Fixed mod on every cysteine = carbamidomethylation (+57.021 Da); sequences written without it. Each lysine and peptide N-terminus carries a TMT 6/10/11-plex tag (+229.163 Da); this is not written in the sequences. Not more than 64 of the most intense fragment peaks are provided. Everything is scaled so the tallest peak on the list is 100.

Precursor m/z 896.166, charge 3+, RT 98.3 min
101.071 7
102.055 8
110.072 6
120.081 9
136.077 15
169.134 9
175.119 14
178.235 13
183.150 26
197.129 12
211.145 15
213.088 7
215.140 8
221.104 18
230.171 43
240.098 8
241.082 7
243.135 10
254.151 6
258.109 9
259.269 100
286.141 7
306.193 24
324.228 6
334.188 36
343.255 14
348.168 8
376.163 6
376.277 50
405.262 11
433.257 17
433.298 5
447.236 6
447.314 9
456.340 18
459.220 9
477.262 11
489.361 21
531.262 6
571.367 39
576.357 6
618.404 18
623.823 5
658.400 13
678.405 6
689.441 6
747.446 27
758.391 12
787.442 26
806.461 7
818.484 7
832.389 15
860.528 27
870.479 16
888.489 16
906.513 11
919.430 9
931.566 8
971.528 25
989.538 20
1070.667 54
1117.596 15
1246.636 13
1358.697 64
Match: LIN[+0.9840]SETTQEQLEPIIEEIK, 99%
Intensity explained: 44%; Bond coverage: 15 of 18; Protein: Heptaprenyl diphosphate synthase component 2 (hepT, P31114); Residues: 283-301; Order taken from the database: Q10-E12, P13-I14
Peak assignments:
| m/z | ion |
|---|---|
| 376.277 | y1 |
| 489.361 | y2 |
| 618.404 | y3 |
| 747.446 | y4 |
| 860.528 | y5 |
| 1070.667 | y7 |
| 343.255 | b1 |
| 456.340 | b2 |
| 571.367 | b3 |
| 658.400 | b4 |
| 787.442 | b5 |
| 888.489 | b6 |
| 989.538 | b7 |
| 1117.596 | b8 |
| 1246.636 | b9 |
| 870.479 | b6-H2O |
| 971.528 | b7-H2O |
| 324.228 | internal PII |
| 101.071 | Imm-Q |
| 102.055 | Imm-E |
| 230.171 | intact tag |

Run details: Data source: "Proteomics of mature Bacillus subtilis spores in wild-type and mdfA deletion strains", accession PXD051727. The sample analysed here came from Bacillus subtilis PY79. The sample: strain: PY79; material: mature spores; extract: high pH reversed-phase peptide fraction; fraction: 1. Protease used: trypsin. The instrument in this experiment was Orbitrap Fusion.